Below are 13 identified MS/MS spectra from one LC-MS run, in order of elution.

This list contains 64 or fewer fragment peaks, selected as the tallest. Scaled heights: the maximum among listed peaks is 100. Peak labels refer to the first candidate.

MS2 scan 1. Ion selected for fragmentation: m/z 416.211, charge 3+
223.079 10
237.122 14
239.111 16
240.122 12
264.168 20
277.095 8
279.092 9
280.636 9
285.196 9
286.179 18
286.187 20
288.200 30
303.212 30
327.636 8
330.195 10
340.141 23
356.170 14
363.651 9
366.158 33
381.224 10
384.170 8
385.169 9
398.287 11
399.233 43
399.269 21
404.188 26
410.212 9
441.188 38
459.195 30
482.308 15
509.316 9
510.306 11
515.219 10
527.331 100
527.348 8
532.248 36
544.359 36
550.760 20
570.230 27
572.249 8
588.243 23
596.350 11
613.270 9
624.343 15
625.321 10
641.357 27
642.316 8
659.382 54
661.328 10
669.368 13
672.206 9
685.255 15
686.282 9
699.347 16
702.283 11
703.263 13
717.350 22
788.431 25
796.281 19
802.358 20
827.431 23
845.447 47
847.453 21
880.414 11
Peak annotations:
ion	m/z
y2 +RK	303.212
y4 +QI	544.359
y5 +D	659.382
y5 2+	330.195
y6 +E	788.431
y7 +G	845.447
b2 +HT	239.111
b4 +YG	459.195
b5 +E	588.243
b6 +D	703.263
b9 2+ +QIR	550.760
y2-NH3	286.187
y3-H2O	398.287
y3-NH3	399.269
y4-NH3	527.331
y4-NH3 2+	264.168
y7-H2O	827.431
b3-H2O	384.170
b4-H2O	441.188
b5-H2O	570.230
b6-H2O	685.255
precursor-H2O 3+	410.212
Peptide: HTYGEDQIRK
Posterior probability: 0.99
Elemental formula: C53H83N17O18
Monoisotopic mass: 1245.6102 Da
Bond coverage: 7 of 9

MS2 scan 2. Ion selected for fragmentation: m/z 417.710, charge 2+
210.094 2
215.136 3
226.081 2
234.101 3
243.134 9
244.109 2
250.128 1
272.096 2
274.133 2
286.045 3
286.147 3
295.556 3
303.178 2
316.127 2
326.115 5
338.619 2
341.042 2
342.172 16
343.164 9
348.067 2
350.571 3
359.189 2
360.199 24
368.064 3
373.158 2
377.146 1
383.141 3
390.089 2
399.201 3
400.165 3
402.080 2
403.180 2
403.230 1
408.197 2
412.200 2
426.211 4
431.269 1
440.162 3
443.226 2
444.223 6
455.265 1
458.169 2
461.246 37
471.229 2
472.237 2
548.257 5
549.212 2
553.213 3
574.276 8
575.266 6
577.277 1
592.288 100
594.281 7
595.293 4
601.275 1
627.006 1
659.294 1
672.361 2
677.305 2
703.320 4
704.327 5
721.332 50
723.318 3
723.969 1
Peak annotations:
ion	m/z
y3 +GAR	303.178
y4 +G	360.199
y5 +T	461.246
y6 +M	592.288
y7 +E	721.332
b2 +LE	243.134
y5-NH3	444.223
y6-H2O	574.276
y6-NH3	575.266
y7-H2O	703.320
a2	215.136
Peptide: LEMTGGAR
Posterior probability: 0.99
Elemental formula: C33H59N11O12S
Monoisotopic mass: 833.4065 Da
Bond coverage: 5 of 7

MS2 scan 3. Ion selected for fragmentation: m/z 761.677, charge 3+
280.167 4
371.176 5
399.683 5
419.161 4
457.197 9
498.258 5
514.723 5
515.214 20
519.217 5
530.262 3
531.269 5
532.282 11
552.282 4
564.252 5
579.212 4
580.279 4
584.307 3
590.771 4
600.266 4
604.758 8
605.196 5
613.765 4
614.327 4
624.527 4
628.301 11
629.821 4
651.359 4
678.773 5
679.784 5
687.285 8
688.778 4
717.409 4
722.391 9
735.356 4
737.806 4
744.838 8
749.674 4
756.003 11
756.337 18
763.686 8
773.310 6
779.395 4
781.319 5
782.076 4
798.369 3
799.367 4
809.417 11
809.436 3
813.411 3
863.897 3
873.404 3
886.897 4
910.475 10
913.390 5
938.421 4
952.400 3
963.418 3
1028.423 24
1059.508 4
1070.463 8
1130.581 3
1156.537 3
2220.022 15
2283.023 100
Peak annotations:
ion	m/z
y6	722.391
y7 +S	809.417
y8 +T	910.475
y11 2+ +PTM(ox)	628.301
b4	498.258
b6 2+ +NE	371.176
b7 +G	798.369
b7 2+	399.683
b8 +D	913.390
b8 2+	457.197
b9 +D	1028.423
b11 2+ +PT	613.765
b12 2+ +M(ox)	687.285
b13 2+ +T	737.806
b14 2+ +S	781.319
b11-H2O 2+	604.758
b12-NH3 2+	678.773
precursor-NH3 3+	756.003
precursor	2283.023
precursor-NH3 3+ M+1	756.337
Peptide: RFGHNEGDDPTM(ox)TSPLMYAK
Posterior probability: 0.90
Elemental formula: C97H147N27O33S2
Monoisotopic mass: 2282.0096 Da
Bond coverage: 9 of 19

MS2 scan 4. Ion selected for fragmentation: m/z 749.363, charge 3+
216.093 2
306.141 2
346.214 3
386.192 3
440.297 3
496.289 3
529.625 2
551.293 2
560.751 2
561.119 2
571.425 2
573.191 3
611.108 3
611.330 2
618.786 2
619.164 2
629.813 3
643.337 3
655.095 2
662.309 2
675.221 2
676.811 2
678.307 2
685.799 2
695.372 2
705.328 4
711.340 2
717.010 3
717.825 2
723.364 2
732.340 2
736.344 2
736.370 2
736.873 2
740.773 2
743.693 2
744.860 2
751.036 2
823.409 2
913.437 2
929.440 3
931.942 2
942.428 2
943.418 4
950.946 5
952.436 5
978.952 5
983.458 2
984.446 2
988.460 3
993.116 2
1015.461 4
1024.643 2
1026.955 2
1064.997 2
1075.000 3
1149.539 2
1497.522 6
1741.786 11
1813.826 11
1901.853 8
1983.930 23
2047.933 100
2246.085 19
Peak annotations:
ion	m/z
y5	611.330
y8 +TEM(ox)	988.460
y13 2+	736.344
y16 +ADR	1813.826
y17 2+ +S	950.946
y18 +F	2047.933
b3 +VVF	346.214
b12 2+	629.813
b14 2+ +TE	744.860
y7-CH4SO	823.409
y17-NH3 2+	942.428
y18-H2O 2+	1015.461
y19-H2O 2+	1064.997
precursor-NH3 3+	743.693
precursor	2246.085
Peptide: VVFSADRPPSAMTEM(ox)DAHLR
Posterior probability: 0.90
Elemental formula: C95H152N28O31S2
Monoisotopic mass: 2245.0620 Da
Bond coverage: 7 of 19

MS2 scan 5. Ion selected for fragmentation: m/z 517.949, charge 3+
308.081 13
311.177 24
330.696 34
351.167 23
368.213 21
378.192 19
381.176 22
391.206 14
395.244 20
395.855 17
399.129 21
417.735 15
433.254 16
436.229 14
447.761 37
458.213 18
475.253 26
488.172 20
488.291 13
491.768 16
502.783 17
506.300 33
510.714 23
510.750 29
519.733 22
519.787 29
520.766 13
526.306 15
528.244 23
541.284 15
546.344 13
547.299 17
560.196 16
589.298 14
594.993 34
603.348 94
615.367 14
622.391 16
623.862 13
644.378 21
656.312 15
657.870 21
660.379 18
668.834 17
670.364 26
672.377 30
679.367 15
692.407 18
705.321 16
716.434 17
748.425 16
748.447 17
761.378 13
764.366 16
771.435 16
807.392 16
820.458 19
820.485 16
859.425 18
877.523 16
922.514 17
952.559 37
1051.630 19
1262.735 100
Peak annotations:
ion	m/z
y4	506.300
y5 +P	603.348
y8 +VLH	952.559
y9 +V	1051.630
y11 +PN	1262.735
b9 2+	475.253
y4-H2O	488.291
Peptide: AAM(ox)PNVVLHPYPVK
Posterior probability: 0.90
Elemental formula: C72H114N18O18S
Monoisotopic mass: 1550.8279 Da
Bond coverage: 5 of 13

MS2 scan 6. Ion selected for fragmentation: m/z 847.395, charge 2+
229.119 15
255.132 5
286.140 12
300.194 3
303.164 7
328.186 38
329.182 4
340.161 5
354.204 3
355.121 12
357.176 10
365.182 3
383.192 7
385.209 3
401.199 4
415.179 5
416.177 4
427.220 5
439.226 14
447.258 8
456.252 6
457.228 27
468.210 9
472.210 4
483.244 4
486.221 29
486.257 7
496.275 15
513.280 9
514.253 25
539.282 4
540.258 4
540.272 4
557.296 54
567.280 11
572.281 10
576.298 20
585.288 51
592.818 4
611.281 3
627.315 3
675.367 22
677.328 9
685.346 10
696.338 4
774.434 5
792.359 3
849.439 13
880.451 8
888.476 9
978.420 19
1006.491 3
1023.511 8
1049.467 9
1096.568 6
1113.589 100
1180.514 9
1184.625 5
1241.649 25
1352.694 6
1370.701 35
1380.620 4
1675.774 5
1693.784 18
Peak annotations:
ion	m/z
y6	572.281
y8 +GY	792.359
y10 +GE	978.420
y11 +A	1049.467
y12 +M	1180.514
y14 +SL	1380.620
b4	401.199
b4-H2O	383.192
b5-H2O	496.275
b6-H2O	627.315
precursor	1693.784
Peptide: ELASLMAGEGYGGEPGR
Posterior probability: 0.90
Elemental formula: C71H112N20O26S
Monoisotopic mass: 1692.7777 Da
Bond coverage: 7 of 16

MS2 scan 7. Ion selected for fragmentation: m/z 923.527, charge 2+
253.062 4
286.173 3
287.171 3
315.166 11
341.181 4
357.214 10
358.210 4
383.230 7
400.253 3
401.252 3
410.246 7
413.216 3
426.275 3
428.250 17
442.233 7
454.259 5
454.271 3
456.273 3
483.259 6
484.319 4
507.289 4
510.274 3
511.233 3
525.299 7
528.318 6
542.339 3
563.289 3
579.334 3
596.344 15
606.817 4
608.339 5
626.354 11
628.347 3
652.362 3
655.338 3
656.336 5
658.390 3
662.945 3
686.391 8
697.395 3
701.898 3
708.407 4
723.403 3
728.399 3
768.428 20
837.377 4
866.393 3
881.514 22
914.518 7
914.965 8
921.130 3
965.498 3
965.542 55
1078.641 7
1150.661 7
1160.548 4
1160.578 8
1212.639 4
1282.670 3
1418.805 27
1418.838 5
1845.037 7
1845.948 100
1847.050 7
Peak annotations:
ion	m/z
y6	528.318
y11	965.542
y12 +L	1078.641
y16	1418.805
b3 +TAI	286.173
b4 +A	357.214
b5 +A	428.250
b6 +P	525.299
b7 +T	626.354
b8 +A	697.395
b9 +A	768.428
b10 +L	881.514
y8-H2O	708.407
y15-H2O 2+	652.362
b5-H2O	410.246
b6-H2O	507.289
b7-H2O	608.339
precursor-H2O 2+	914.518
AAPT internal	341.181
PTAAL internal	454.271
Peptide: TAIAAPTAALPAAPTPAGGVK
Posterior probability: 0.90
Elemental formula: C83H140N22O25
Monoisotopic mass: 1845.0360 Da
Bond coverage: 9 of 20

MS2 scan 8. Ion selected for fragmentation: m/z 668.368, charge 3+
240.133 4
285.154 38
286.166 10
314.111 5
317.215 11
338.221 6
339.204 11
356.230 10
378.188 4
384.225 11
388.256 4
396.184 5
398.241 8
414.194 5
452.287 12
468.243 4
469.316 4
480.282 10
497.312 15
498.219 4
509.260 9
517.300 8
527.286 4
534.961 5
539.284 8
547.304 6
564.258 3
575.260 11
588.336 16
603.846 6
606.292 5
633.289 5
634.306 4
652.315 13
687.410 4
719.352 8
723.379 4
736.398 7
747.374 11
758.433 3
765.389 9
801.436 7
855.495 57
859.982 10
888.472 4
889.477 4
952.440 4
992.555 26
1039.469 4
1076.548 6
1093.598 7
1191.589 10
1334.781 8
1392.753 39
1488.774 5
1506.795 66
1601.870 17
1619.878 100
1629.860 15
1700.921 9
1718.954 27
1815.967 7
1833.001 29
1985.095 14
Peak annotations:
ion	m/z
y3 +LGK	317.215
y4 +A	388.256
y5 +E	517.300
y6 +A	588.336
y7 +V	687.410
y8 +A	758.433
y9 +P	855.495
y10 +H	992.555
y11 +T	1093.598
y11 2+	547.304
y12 2+ +L	603.846
y14 +GE	1392.753
y15 +N	1506.795
y16 +L	1619.878
y17 +V	1718.954
y17 2+	859.982
y18 +N	1833.001
b3 +GLN	285.154
b4 +V	384.225
b5 +L	497.312
y15-H2O	1488.774
y16-H2O	1601.870
y16-H2O 2+	801.436
y17-H2O	1700.921
y18-NH3	1815.967
b5-NH3	480.282
a4	356.230
a5	469.316
PAVA internal	339.204
PAVAE internal	468.243
PAVAEA internal	539.284
Peptide: GLNVLNGELTHPAVAEALGK
Posterior probability: 0.99
Elemental formula: C88H147N25O28
Monoisotopic mass: 2002.0847 Da
Bond coverage: 15 of 19

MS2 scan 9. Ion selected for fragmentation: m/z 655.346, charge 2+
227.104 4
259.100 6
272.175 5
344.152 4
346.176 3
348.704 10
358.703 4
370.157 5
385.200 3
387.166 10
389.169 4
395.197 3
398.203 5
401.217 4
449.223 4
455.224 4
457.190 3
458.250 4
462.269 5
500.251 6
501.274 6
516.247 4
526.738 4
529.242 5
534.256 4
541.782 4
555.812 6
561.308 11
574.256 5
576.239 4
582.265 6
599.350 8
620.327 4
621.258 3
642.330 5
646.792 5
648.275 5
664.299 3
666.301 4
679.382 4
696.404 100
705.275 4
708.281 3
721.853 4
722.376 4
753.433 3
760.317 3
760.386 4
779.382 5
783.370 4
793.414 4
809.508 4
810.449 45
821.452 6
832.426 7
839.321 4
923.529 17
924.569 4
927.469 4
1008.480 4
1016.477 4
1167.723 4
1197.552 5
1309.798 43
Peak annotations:
ion	m/z
y5	599.350
y6 +P	696.404
y6 2+	348.704
y7 +N	810.449
y8 +L	923.529
y8 2+	462.269
b3 +EAW	387.166
b4 +L	500.251
y6-NH3	679.382
y7-NH3	793.414
Peptide: EAWLNPPDLVR
Posterior probability: 0.90
Elemental formula: C60H92N16O17
Monoisotopic mass: 1308.6826 Da
Bond coverage: 4 of 10

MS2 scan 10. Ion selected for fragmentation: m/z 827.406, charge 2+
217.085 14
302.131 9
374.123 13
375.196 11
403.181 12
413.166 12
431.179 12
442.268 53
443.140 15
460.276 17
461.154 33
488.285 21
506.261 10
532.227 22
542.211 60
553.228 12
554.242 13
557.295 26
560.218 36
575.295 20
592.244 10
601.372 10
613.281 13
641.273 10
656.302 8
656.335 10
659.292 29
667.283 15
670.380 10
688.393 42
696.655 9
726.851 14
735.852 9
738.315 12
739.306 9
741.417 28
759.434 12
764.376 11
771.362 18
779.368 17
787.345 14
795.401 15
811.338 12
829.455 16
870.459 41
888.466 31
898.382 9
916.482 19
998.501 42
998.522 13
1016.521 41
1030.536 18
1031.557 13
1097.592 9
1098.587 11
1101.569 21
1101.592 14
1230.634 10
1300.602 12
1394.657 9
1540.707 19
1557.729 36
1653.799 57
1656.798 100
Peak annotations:
ion	m/z
y3 +AER	375.196
y4 +L	488.285
y5 +L	601.372
y6 +S	688.393
y8 +PM	916.482
y9 +N	1030.536
y10 +A	1101.569
y11 +E	1230.634
y13 +M(ox)Y	1540.707
b4	553.228
b6 +AN	738.315
y6-H2O	670.380
b7-CH4SO	771.362
precursor-CH4SO 2+	795.401
precursor	1653.799
Peptide: LM(ox)YEANPMSLLAER
Posterior probability: 0.99
Elemental formula: C71H116N18O23S2
Monoisotopic mass: 1652.7902 Da
Bond coverage: 9 of 13

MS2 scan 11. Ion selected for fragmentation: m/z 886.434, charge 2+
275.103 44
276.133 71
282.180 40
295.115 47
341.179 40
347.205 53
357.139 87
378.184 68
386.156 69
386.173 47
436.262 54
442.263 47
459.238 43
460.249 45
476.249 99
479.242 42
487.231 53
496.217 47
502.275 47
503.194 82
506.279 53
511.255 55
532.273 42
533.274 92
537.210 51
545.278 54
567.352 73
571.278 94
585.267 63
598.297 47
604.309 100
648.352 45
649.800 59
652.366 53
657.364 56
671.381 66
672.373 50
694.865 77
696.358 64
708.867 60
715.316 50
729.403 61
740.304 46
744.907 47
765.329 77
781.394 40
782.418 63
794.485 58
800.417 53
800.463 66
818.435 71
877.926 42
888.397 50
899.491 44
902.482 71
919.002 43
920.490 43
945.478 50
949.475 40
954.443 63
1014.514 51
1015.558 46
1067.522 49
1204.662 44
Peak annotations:
ion	m/z
y7	740.304
y9 +TL	954.443
y10 +L	1067.522
b3 +AGF	276.133
b5 +VT	476.249
b6 +G	533.274
b7 +A	604.309
b9 +TL	818.435
b9-H2O	800.417
precursor-NH3 2+	877.926
Peptide: AGFVTGATLTLNGGQYMA
Posterior probability: 0.90
Elemental formula: C78H122N20O25S
Monoisotopic mass: 1770.8611 Da
Bond coverage: 7 of 17

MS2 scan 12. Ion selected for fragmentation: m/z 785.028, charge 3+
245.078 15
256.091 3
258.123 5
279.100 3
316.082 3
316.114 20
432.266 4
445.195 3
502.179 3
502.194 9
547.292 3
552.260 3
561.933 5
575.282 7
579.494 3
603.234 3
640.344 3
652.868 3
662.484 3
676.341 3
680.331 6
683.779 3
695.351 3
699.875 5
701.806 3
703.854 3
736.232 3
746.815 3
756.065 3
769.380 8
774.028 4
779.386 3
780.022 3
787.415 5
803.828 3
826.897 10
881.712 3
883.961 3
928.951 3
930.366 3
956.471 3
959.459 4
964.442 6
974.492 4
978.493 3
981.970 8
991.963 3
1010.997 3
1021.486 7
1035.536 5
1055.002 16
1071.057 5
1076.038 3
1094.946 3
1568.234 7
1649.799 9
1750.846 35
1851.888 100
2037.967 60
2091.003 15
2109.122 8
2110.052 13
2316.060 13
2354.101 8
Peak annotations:
ion	m/z
y9	974.492
y14	1649.799
y15 +T	1750.846
y16 +T	1851.888
y17 +W	2037.967
y18 2+ +A	1055.002
b2 +DE	245.078
b3 +A	316.114
b4 +W	502.194
b5 +T	603.234
y9-H2O	956.471
y18-H2O	2091.003
AW internal	258.123
Peptide: DEAWTTNFDIWSRPLDGSDK
Posterior probability: 0.90
Elemental formula: C104H149N27O36
Monoisotopic mass: 2352.0659 Da
Bond coverage: 6 of 19

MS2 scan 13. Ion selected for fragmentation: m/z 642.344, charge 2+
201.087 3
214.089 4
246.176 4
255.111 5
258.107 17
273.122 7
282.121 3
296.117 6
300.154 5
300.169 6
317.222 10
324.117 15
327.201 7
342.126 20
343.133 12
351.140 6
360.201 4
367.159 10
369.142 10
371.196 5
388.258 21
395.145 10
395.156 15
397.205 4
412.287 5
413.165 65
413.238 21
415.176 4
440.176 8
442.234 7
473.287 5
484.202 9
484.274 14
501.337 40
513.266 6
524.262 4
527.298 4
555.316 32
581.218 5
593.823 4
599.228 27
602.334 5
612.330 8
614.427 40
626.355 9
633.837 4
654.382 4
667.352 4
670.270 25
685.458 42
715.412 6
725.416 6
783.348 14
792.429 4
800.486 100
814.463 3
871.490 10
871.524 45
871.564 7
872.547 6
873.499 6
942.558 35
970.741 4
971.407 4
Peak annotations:
ion	m/z
y2 +VK	246.176
y3 +A	317.222
y4 +A	388.258
y5 +L	501.337
y6 +L	614.427
y7 +A	685.458
y8 +D	800.486
y9 +A	871.524
y10 +A	942.558
b3 +(pyro)-QTE	342.126
b4 +A	413.165
b5 +A	484.202
b6 +D	599.228
b7 +A	670.270
b8 +L	783.348
y11-H2O 2+	527.298
b3-H2O	324.117
b4-H2O	395.156
b6-H2O	581.218
precursor-NH3 2+	633.837
EA internal	201.087
AAD internal	258.107
DAL internal	300.154
DALL internal	413.238
Peptide: (pyro)-QTEAADALLAAVK
Posterior probability: 0.99
Elemental formula: C56H94N14O20
Monoisotopic mass: 1282.6769 Da
Bond coverage: 9 of 12

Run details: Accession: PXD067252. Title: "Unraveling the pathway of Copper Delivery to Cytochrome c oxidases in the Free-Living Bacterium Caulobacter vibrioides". The sample was taken from Caulobacter vibrioides NA1000. Experimental condition: strain: NA1000; material: whole cells. Enzyme used for proteolysis: trypsin. Measurements were performed with timsTOF Pro as the instrument.